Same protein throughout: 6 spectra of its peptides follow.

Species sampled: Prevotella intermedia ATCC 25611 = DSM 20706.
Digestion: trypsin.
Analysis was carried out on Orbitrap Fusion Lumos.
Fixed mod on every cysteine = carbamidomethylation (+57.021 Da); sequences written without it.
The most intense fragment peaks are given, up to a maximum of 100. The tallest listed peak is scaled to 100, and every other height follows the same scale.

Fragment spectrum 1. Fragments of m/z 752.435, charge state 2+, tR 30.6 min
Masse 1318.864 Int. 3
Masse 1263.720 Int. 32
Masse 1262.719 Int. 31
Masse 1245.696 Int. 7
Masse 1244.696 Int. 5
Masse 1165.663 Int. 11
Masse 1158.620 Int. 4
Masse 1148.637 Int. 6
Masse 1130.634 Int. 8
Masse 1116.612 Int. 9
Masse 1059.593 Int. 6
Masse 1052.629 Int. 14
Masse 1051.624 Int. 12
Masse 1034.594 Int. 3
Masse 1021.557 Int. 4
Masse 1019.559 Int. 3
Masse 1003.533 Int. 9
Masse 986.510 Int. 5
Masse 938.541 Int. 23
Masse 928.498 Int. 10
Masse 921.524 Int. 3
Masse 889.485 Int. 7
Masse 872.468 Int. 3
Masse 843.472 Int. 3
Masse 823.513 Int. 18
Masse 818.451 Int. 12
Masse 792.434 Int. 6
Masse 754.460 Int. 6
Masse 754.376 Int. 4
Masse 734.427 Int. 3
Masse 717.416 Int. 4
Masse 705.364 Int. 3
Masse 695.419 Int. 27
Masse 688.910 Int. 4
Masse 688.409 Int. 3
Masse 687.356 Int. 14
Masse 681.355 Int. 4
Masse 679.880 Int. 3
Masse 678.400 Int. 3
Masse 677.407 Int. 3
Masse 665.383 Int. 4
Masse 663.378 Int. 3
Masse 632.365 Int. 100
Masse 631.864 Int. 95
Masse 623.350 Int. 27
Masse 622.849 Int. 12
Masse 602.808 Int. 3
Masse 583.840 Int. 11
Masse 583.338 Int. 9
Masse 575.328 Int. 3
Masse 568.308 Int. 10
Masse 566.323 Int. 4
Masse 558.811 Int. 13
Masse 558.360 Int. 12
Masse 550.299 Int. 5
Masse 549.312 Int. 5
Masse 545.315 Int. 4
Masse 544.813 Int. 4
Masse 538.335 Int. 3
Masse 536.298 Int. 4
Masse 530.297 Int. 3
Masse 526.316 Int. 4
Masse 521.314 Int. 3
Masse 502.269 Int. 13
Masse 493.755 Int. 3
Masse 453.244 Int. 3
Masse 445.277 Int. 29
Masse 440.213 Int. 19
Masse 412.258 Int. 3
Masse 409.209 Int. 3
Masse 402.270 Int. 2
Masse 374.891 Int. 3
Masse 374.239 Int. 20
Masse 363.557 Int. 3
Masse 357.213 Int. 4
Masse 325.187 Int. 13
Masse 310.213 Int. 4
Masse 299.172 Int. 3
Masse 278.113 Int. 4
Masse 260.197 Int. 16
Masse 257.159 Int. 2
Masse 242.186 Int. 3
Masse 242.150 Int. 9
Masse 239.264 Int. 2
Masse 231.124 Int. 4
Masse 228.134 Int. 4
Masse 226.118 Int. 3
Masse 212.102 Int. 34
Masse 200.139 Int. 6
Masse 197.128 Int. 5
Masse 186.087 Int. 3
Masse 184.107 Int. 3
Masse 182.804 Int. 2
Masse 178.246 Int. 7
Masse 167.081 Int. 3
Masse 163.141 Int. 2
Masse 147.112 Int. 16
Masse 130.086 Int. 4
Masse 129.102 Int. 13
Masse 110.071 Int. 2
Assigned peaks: 632.365 [y11++ 13C]; 631.864 [y11++]; 212.102 [internal-PN]; 1263.720 [y11 13C]; 1262.719 [y11]; 445.277 [y4]; 623.350 [y11-NH3++]; 695.419 [y6]; 938.541 [y8]; 374.239 [y3]; 440.213 [internal-PNLD]; 823.513 [y7]; 147.112 [y1]; 260.197 [y2]; 1052.629 [y9 13C]; 129.102 [y1-H2O]; 325.187 [internal-LPN]; 558.360 [y5]; 1051.624 [y9]; 583.840 [y10++ 13C]; 1165.663 [y10]; 568.308 [internal-PNLDK]; 928.498 [b9-H2O]; 583.338 [y10++]; 242.150 [b3]; 1130.634 [b11]; 1245.696 [y11-NH3]; 1059.593 [b10]; 200.139 [internal-NL-CO]; 1148.637 [y10-NH3]; 688.910 [y12++ 13C]; 357.213 [y3-NH3]; 130.086 [y1-NH3]; 566.323 [b6]; 681.355 [b7]; 228.134 [internal-NL]; 526.316 [y9++]; 688.409 [y12++]; 530.297 [b10++]; 705.364 [internal-PNLDKH]; 299.172 [internal-IAN]; 186.087 [internal-AN]; 453.244 [b5]; 242.186 [y2-H2O]; 538.335 [a6]; 184.107 [internal-PN-CO]; 1034.594 [y9-NH3]; 412.258 [y7++]; 110.071 [H immonium]
Candidates, best first: {"AGLPNLDKHIANLK": 0.99}

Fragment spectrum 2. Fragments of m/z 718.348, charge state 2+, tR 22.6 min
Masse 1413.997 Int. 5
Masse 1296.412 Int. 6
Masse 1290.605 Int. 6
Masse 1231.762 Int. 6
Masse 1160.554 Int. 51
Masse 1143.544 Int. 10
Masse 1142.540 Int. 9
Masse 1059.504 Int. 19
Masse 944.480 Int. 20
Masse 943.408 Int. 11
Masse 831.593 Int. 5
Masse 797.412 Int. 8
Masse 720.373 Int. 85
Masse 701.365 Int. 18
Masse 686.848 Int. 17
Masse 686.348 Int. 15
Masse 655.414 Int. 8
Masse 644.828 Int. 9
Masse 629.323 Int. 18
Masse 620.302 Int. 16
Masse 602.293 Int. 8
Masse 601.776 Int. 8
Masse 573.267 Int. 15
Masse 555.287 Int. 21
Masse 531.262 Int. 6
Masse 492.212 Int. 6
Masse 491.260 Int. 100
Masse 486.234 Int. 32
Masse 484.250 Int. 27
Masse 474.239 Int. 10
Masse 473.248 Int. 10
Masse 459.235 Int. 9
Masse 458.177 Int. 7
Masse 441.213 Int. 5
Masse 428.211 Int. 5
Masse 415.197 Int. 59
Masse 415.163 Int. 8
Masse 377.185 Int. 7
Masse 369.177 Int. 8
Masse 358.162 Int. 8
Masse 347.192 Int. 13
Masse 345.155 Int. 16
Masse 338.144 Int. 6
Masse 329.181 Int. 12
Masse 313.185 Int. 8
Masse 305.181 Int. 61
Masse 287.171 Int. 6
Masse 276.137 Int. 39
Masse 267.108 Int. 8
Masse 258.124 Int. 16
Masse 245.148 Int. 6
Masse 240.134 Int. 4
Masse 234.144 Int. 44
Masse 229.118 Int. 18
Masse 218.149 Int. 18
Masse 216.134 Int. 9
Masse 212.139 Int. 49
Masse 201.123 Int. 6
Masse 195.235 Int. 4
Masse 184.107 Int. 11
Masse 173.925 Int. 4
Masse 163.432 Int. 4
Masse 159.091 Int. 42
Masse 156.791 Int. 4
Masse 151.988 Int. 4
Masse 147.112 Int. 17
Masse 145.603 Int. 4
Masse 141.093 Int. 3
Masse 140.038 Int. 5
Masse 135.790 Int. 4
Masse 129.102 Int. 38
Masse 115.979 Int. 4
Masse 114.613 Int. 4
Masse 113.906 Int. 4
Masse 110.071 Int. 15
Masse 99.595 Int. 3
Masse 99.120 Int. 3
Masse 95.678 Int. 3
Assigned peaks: 1160.554 [y10]; 212.139 [b2-CH4SO]; 276.137 [b2]; 129.102 [y1-H2O]; 484.250 [y4]; 555.287 [y5]; 944.480 [y8]; 1059.504 [y9]; 218.149 [y2]; 686.848 [parent-CH4SO++ 13C]; 147.112 [y1]; 258.124 [b2-H2O]; 686.348 [parent-CH4SO++]; 110.071 [H immonium]; 347.192 [y3]; 329.181 [y3-H2O]; 1143.544 [y10-H2O 13C]; 1142.540 [y10-H2O]; 644.828 [y11++]; 313.185 [b3-CH4SO]; 797.412 [y7]; 377.185 [b3]; 492.212 [b4]; 338.144 [internal-AHE]; 201.123 [y2-NH3]; 428.211 [b4-CH4SO]
Candidates, best first: {"M[Oxidation]KTDFEIAHEAK": 0.99}

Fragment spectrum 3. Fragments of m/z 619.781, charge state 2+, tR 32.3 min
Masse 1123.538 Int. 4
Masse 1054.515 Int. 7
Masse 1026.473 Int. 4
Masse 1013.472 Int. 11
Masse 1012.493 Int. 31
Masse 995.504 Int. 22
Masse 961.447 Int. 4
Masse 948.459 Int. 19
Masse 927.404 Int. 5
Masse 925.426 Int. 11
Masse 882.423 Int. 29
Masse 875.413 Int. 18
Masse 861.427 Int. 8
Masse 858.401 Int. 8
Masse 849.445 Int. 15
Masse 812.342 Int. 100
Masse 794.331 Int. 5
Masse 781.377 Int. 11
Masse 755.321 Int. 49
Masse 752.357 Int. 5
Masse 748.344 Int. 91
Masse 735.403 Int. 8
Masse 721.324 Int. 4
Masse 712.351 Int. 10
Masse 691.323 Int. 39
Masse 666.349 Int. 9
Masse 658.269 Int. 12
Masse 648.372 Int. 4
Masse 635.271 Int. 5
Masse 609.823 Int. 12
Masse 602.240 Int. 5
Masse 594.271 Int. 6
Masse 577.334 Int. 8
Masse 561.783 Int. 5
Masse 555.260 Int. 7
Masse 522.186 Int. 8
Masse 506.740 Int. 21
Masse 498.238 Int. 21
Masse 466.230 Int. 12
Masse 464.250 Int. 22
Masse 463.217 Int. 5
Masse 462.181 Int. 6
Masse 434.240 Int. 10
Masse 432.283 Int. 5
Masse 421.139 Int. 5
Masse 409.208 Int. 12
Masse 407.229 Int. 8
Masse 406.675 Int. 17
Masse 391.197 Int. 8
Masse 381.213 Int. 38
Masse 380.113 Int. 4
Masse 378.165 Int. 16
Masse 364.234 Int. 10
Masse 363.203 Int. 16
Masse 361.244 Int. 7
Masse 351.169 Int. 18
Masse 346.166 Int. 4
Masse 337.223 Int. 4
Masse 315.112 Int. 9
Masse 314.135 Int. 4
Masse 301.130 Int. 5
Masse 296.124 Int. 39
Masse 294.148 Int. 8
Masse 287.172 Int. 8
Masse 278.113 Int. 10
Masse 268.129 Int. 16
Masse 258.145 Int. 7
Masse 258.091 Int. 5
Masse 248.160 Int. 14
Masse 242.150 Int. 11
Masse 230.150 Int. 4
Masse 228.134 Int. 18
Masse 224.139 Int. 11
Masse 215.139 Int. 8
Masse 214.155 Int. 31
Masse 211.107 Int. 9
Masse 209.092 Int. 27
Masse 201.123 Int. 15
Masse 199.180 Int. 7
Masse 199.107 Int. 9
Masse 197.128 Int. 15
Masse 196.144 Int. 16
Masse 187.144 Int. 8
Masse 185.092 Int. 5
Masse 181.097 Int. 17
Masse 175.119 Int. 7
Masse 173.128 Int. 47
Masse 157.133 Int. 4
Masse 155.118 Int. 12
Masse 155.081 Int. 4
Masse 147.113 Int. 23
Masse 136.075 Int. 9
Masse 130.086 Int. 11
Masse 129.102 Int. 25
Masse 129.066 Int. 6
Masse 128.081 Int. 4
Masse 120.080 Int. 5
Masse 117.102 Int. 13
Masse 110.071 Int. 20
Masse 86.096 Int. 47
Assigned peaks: 812.342 [y7]; 748.344 [y7-CH4SO]; 755.321 [y6]; 86.096 [L/I immonium]; 296.124 [b3-H2O]; 691.323 [y6-CH4SO]; 209.092 [b2-H2O]; 129.102 [y1-H2O]; 147.113 [y1]; 498.238 [y4]; 948.459 [y9-CH4SO]; 351.169 [y3]; 406.675 [y7++]; 378.165 [y6++]; 409.208 [b4-H2O]; 466.230 [b5-H2O]; 658.269 [y5]; 130.086 [y1-NH3]; 925.426 [y8]; 434.240 [y4-CH4SO]; 199.107 [a2]; 315.112 [internal-GPC]; 861.427 [y8-CH4SO]; 287.172 [y3-CH4SO]; 294.148 [y2]; 555.260 [y10++]; 258.145 [internal-SLG]; 594.271 [y5-CH4SO]; 462.181 [internal-GPCF]; 463.217 [y8++]; 927.404 [b9-H2O]; 120.080 [F immonium]; 230.150 [y2-CH4SO]; 314.135 [b3]; 346.166 [y6-CH4SO++]
Candidates, best first: {"EPSLGPCFGM[Oxidation]K": 0.99}

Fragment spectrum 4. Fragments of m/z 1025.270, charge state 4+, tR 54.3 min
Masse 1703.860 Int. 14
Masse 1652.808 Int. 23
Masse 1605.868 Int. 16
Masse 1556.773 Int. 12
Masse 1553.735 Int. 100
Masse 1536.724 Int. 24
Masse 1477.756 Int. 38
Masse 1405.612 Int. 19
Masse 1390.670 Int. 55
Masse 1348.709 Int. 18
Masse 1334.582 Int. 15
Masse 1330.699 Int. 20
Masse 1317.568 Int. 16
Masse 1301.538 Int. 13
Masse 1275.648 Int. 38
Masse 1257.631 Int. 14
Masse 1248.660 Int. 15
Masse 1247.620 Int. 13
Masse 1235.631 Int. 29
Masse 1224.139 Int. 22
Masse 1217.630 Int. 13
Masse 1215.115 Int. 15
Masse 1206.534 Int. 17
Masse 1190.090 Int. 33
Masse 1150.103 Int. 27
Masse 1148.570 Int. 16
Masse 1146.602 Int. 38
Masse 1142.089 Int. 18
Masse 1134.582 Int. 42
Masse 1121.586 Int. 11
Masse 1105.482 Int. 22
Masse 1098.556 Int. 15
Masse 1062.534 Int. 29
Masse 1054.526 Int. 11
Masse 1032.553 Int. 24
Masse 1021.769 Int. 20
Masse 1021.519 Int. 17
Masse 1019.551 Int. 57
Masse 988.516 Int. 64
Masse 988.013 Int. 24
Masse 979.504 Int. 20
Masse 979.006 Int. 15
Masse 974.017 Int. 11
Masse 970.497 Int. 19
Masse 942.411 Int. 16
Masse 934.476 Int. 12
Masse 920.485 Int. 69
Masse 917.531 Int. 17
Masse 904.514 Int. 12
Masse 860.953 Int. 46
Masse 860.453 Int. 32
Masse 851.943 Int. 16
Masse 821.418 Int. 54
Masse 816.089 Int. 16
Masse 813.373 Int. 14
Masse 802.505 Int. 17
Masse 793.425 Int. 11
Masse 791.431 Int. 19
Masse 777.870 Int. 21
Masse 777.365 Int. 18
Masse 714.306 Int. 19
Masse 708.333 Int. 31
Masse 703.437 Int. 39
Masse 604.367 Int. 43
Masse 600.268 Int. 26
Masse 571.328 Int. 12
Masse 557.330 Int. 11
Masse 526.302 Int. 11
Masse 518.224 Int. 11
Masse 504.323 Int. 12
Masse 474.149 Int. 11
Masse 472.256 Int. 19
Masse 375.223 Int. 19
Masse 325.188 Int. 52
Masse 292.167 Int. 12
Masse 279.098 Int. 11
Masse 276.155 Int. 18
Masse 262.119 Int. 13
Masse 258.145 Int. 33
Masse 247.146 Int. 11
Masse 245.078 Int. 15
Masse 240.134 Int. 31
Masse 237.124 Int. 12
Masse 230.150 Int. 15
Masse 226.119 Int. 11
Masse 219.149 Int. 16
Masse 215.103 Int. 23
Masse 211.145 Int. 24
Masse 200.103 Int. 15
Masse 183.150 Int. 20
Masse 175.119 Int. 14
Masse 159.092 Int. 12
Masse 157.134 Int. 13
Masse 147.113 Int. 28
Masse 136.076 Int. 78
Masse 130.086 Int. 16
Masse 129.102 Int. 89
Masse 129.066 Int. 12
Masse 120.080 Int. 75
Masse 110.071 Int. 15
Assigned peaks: 1553.735 [y13]; 129.102 [y1-H2O]; 136.076 [Y immonium]; 120.080 [F immonium]; 920.485 [b9]; 1019.551 [b10]; 1390.670 [y12]; 821.418 [b8]; 325.188 [internal-PLN]; 860.953 [b16++ 13C]; 604.367 [y5]; 1134.582 [b11]; 703.437 [y6]; 1146.602 [y10]; 1275.648 [y11]; 1477.756 [b14]; 258.145 [y2-H2O]; 1190.090 [y21++]; 860.453 [b16++]; 708.333 [b7]; 1235.631 [b12]; 1062.534 [y18++]; 147.113 [y1]; 1150.103 [b22++]; 1032.553 [y9]; 988.013 [b19++]; 1536.724 [y13-NH3]; 211.145 [internal-PL]; 215.103 [internal-VD]; 1652.808 [y14]; 777.870 [y13++ 13C]; 979.504 [b19-NH3++]; 183.150 [internal-PL-CO]; 1330.699 [b13-H2O]; 375.223 [y3]; 472.256 [internal-PLNF]; 1348.709 [b13]; 777.365 [y13++]; 276.155 [y2]; 802.505 [y7]; 917.531 [y8]; 130.086 [y1-NH3]; 816.089 [b23+++]; 219.149 [internal-FV-CO]; 851.943 [b16-NH3++]; 1605.868 [b15]; 1215.115 [b23-NH3++]; 245.078 [internal-DE]; 110.071 [H immonium]; 979.006 [b19-H2O++]; 230.150 [internal-TK]; 1257.631 [y11-H2O]; 1217.630 [b12-H2O]; 262.119 [internal-NF]; 129.066 [b2]; 571.328 [internal-PLNFV]; 247.146 [internal-FV]; 474.149 [internal-DEND]; 279.098 [internal-YD]; 793.425 [a8]
Candidates, best first: {"GAEELAHLVVDTIEKNPSAPLNFVYDENDDVVTKVEK": 0.99}

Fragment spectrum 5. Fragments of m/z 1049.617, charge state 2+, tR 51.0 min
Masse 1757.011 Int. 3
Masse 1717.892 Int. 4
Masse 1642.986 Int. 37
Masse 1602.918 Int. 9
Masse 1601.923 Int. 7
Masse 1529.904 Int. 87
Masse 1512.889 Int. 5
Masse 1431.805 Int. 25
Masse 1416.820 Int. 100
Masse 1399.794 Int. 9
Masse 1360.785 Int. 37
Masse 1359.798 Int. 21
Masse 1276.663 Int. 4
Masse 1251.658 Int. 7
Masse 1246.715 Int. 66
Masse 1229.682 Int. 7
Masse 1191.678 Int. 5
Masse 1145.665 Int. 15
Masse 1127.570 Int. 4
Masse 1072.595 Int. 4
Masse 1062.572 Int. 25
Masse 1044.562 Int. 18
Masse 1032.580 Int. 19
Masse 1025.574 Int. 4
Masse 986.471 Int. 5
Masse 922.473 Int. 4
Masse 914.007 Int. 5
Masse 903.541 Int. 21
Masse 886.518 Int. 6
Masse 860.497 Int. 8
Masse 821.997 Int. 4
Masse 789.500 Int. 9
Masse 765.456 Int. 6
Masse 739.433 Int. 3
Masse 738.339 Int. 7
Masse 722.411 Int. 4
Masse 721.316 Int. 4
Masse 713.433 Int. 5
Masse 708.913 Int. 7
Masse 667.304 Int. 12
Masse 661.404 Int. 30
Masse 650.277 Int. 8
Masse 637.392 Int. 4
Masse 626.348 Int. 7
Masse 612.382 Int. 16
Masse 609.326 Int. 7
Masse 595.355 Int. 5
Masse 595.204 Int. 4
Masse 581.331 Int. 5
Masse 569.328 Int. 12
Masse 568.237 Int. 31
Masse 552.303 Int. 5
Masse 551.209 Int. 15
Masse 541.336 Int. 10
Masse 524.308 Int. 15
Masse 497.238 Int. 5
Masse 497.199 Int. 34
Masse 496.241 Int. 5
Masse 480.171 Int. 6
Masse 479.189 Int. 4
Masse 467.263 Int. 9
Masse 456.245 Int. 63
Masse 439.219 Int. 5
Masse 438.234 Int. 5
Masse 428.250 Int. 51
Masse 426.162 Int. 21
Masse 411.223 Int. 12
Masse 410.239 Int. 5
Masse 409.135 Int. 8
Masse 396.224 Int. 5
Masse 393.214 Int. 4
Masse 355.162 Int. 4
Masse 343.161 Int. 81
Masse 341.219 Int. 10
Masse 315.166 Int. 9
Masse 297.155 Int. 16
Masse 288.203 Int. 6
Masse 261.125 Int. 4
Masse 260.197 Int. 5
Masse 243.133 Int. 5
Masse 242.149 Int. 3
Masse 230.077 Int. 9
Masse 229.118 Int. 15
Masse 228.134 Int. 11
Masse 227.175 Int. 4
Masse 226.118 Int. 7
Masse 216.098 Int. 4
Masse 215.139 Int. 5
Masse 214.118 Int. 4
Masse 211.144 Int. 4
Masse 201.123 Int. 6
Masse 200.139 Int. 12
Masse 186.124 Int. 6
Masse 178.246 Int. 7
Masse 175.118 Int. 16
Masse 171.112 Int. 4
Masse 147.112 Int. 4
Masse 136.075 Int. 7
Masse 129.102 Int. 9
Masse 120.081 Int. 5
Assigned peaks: 1416.820 [y12]; 1529.904 [y13]; 343.161 [b3]; 1246.715 [y10]; 456.245 [b4]; 428.250 [a4]; 1642.986 [y14]; 661.404 [y5]; 903.541 [y7]; 1359.798 [y11]; 1032.580 [y8]; 175.118 [y1]; 1145.665 [y9]; 229.118 [b2]; 200.139 [internal-NI-CO]; 569.328 [b5]; 228.134 [internal-NI]; 341.219 [internal-NII]; 541.336 [a5]; 315.166 [a3]; 230.077 [internal-DN]; 789.500 [y6]; 1399.794 [y12-NH3]; 708.913 [y12++]; 136.075 [Y immonium]; 1229.682 [y10-NH3]; 765.456 [y13++]; 288.203 [y2]; 201.123 [a2]; 886.518 [y7-NH3]; 215.139 [internal-IT]; 1512.889 [y13-NH3]; 439.219 [b4-NH3]; 243.133 [internal-LE]; 552.303 [b5-NH3]; 438.234 [b4-H2O]; 722.411 [b7-NH3]; 227.175 [internal-II]; 171.112 [internal-LG]; 821.997 [y14++]; 211.144 [internal-PL]; 739.433 [b7]
Candidates, best first: {"LDNIILGITLENKPLYLR": 0.99}

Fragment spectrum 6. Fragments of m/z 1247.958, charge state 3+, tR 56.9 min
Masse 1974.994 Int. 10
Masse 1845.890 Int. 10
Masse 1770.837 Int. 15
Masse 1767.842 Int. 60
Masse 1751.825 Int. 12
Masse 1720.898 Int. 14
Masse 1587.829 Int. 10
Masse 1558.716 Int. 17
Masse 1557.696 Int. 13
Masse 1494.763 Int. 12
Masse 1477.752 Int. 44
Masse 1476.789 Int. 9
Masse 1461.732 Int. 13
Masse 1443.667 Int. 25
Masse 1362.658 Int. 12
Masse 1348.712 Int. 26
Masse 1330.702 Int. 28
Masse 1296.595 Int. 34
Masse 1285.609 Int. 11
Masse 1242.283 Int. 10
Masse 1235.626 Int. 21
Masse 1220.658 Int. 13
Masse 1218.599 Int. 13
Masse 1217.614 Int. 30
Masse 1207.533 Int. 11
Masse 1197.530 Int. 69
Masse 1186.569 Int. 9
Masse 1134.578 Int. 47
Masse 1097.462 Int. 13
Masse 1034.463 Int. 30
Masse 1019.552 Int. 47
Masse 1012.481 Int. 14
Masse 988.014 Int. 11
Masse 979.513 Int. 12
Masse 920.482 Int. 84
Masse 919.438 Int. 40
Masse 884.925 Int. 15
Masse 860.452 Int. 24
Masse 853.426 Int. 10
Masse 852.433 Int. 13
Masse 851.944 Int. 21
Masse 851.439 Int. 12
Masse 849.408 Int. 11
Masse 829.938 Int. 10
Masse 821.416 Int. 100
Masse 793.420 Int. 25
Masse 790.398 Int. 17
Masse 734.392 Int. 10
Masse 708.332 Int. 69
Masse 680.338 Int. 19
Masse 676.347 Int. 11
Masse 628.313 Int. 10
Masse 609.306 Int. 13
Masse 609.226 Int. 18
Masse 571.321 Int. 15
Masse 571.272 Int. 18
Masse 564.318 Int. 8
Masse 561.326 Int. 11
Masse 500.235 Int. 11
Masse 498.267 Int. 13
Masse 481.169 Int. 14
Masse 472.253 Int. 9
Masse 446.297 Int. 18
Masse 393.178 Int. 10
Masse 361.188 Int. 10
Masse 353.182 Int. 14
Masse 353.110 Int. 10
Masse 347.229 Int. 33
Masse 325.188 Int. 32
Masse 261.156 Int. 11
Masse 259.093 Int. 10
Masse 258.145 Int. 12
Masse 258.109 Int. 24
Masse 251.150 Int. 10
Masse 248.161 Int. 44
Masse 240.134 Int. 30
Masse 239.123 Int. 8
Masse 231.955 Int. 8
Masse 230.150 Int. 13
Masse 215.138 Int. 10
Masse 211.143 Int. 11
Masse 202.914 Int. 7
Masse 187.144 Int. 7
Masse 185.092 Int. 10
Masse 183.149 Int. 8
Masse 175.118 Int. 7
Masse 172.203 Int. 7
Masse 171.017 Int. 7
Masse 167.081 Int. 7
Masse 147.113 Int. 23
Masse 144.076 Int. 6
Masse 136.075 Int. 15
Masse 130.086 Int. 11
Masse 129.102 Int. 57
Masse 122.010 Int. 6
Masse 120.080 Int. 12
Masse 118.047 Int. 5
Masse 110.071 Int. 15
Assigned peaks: 821.416 [b8]; 920.482 [b9]; 1197.530 [y10]; 708.332 [b7]; 1767.842 [y15]; 129.102 [y1-H2O]; 1134.578 [b11]; 1019.552 [b10]; 248.161 [y2]; 1477.752 [b14]; 919.438 [y8]; 1296.595 [y11]; 347.229 [y3]; 325.188 [internal-PLN]; 1034.463 [y9]; 240.134 [internal-EK-H2O]; 1217.614 [b12-H2O]; 1330.702 [b13-H2O]; 1348.712 [b13]; 1443.667 [y12]; 793.420 [a8]; 258.109 [b3]; 860.452 [b16++]; 147.113 [y1]; 851.944 [b16-NH3++]; 1235.626 [b12]; 680.338 [a7]; 571.272 [b6]; 446.297 [y4]; 790.398 [y7]; 136.075 [Y immonium]; 571.321 [internal-PLNFV]; 110.071 [H immonium]; 353.182 [internal-PSAP]; 230.150 [y2-H2O]; 1557.696 [y13]; 609.306 [b12-H2O++]; 120.080 [F immonium]; 258.145 [internal-EK]; 851.439 [b16-H2O++]; 211.143 [internal-PL]; 500.235 [b5]; 130.086 [y1-NH3]; 988.014 [b19++]; 561.326 [y5]; 676.347 [y6]; 734.392 [internal-PLNFVY]; 361.188 [internal-NFV]; 251.150 [internal-HL]; 1242.283 [parent-NH3+++]; 1587.829 [b15-H2O]; 185.092 [internal-PS]; 215.138 [y4-NH3++]; 259.093 [internal-EE]; 472.253 [internal-PLNF]; 183.149 [internal-PL-CO]; 167.081 [internal-PS-H2O]
Candidates, best first: {"GAEELAHLVVDTIEKNPSAPLNFVYDENDDVVTK": 0.99}

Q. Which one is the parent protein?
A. Formate--tetrahydrofolate ligase (fhs, A0A2D3NBK1).

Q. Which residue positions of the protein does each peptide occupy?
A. MKTDFEIAHEAK (1-12), EPSLGPCFGMK (94-104), LDNIILGITLENKPLYLR (218-235), AGLPNLDKHIANLK (354-367), GAEELAHLVVDTIEKNPSAPLNFVYDENDDVVTK (414-447), GAEELAHLVVDTIEKNPSAPLNFVYDENDDVVTKVEK (414-450).

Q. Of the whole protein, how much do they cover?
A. 17% (92 of 555 residues).